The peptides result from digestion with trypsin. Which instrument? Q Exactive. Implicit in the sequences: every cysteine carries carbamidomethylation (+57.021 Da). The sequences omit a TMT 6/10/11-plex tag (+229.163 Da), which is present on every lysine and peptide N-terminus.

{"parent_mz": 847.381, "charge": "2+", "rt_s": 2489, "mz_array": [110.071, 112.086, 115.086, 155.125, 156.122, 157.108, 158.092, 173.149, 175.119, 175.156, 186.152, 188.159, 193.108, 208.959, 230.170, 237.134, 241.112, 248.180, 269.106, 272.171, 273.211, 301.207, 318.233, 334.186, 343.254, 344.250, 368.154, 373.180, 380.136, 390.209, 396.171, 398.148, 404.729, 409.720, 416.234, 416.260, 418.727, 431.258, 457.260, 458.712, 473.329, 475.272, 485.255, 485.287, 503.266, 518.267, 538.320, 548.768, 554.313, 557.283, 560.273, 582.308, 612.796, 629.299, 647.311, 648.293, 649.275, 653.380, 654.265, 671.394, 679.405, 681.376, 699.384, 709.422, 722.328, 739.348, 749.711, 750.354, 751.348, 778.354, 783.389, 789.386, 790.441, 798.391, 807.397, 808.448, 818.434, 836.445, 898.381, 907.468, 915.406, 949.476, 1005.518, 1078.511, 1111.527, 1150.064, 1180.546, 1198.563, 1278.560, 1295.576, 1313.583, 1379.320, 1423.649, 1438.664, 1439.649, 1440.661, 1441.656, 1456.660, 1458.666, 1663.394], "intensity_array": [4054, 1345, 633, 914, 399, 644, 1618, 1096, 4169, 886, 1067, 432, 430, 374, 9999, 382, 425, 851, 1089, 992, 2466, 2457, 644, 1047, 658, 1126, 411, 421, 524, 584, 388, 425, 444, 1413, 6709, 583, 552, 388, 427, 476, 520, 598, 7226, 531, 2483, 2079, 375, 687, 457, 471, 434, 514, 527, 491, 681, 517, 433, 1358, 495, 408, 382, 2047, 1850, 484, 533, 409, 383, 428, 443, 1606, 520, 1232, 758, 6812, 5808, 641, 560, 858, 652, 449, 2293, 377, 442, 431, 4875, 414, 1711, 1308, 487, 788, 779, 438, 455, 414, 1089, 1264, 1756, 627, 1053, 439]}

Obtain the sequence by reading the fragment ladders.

The precursor at m/z 847.381 with charge 2+ has a neutral mass of 1692.747 Da.

y ions, from the C-terminus, starting at water plus a proton (19.018):
y1 175.119: +156.101 = R
y3 390.209: +215.090 = a gap that may be N + T, or Q + S (this step gives no order)
y4 518.267: +128.058 = Q
y5 647.311: +129.044 = E
y6 778.354: +131.043 = M
y7 915.406: +137.052 = H
y9 1111.527: +196.121 = a gap that may be P + V (this step gives no order)
From the last y ion to the intact peptide (MH+): 582.23 = unidentified residues

b series, read from the N-terminus, beginning at a proton (1.007):
b1 301.207: +300.200 = A with the terminal +229.16
b2 416.234: +115.027 = D

Joining the ladders at b 416.234 and y 1111.527: 167.00 = S(+79.97)

From these steps alone: ADS[Phospho]<gap 196.121>HMEQ<gap 215.090>R.

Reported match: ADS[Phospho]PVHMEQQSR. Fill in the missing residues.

- PV: calculated 196.121, observed 196.121
- QS: calculated 215.091, observed 215.090
The peptide's calculated mass is 1692.749 Da.

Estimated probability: 99%
Annotation: [(110.071, "imm. H"), (112.086, "imm. R-NH3"), (157.108, "y1-H2O"), (158.092, "y1-NH3"), (175.119, "y1"), (230.170, "tag ion"), (237.134, "int VH"), (241.112, "int HM-CO"), (269.106, "int HM"), (273.211, "a1"), (301.207, "b1"), (334.186, "int PVH"), (373.180, "y3-NH3"), (380.136, "int HME-H2O"), (390.209, "y3"), (398.148, "int HME"), (409.720, "b6-H3PO4(2+)"), (416.234, "b2"), (458.712, "b6(2+)"), (485.255, "b3-H3PO4"), (518.267, "y4"), (582.308, "b4-H3PO4"), (629.299, "y5-H2O"), (647.311, "y5"), (648.293, "y11-H3PO4(2+)"), (681.376, "b5-H3PO4"), (722.328, "int PVHMEQ"), (778.354, "y6"), (798.391, "precursor-H3PO4(2+)"), (818.434, "b6-H3PO4"), (898.381, "y7-NH3"), (915.406, "y7"), (949.476, "b7-H3PO4"), (1078.511, "b8-H3PO4"), (1111.527, "y9"), (1180.546, "y10-H3PO4"), (1295.576, "y11-H3PO4")]